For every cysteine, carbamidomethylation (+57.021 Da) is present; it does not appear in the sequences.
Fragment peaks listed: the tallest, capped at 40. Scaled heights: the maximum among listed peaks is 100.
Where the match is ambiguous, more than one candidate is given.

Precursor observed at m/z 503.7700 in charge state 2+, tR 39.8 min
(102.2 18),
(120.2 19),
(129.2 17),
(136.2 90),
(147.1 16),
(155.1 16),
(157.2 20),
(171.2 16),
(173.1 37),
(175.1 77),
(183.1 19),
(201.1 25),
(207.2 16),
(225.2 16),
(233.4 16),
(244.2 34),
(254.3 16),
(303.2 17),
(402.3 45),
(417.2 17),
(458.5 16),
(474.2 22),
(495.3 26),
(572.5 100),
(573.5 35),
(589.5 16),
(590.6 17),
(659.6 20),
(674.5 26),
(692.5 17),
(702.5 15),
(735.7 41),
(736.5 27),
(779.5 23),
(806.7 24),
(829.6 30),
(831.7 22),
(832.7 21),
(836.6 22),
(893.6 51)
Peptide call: EAAYGIVQR, 99%
Molecular formula: C44H71N13O14
Monoisotopic mass: 1005.5243 Da
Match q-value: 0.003
Taxon: Deinococcus radiodurans
Measured neutral mass: 1005.525 Da
Order not fixed by the main ion series: E1-A2, G5-I6
Annotation: a1 (102.2) | Y immonium (136.2) | y1-H2O (157.2) | a2 (173.1) | y1 (175.1) | b2-H2O (183.1) | b2 (201.1) | a3 (244.2) | b3-H2O (254.3) | y2 (303.2) | y3 (402.3) | b4-H2O (417.2) | b5-H2O (474.2) | y5 (572.5) | y5 13C (573.5) | y6 (735.7) | y7 (806.7)

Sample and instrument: Protease: trypsin. MS2 fragmentation method: HCD. Fragment tolerance: 0.5 m/z.